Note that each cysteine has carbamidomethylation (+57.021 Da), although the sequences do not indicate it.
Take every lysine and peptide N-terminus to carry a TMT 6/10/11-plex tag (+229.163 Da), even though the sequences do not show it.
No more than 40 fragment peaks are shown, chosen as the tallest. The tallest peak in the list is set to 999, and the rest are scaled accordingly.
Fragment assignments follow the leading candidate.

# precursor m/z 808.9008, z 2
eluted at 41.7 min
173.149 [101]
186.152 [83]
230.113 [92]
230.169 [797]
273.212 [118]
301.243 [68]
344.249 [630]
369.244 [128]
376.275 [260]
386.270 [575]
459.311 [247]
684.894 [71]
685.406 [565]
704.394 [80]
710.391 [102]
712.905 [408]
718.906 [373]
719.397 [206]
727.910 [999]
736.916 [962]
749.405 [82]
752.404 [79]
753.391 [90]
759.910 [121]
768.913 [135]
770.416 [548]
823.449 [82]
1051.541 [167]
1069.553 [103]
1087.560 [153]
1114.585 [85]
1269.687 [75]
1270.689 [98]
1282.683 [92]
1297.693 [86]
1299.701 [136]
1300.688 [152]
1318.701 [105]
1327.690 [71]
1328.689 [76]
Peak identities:
ion	m/z
y1 +K	376.275
y4 +PEM[+15.9949]	749.405
b1 +R	386.270
y2-CH4SO	459.311
y4-CH4SO	685.406
b5-H3PO4	770.416
parent-H3PO4 2+	759.910
cleaved tag	230.169
Rank 1: RPMSS[+79.9663]PEM[+15.9949]K (55%); else RPMS[+79.9663]SPEM[+15.9949]K (35%)
The doubt is over which residue is modified.
Source protein: Host cell factor 1 (HCFC1, P51610); Organism: Homo sapiens

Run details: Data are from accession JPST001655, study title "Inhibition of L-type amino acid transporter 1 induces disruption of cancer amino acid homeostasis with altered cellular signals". The sample derives from Homo sapiens. Conditions of this sample: material: biliary tract cancer cells; strain: KKU-100; time: 15 min; extract: Fe(III)-IMAC phosphopeptide enrichment. Proteolysis was carried out with trypsin. Instrument of acquisition: Q Exactive.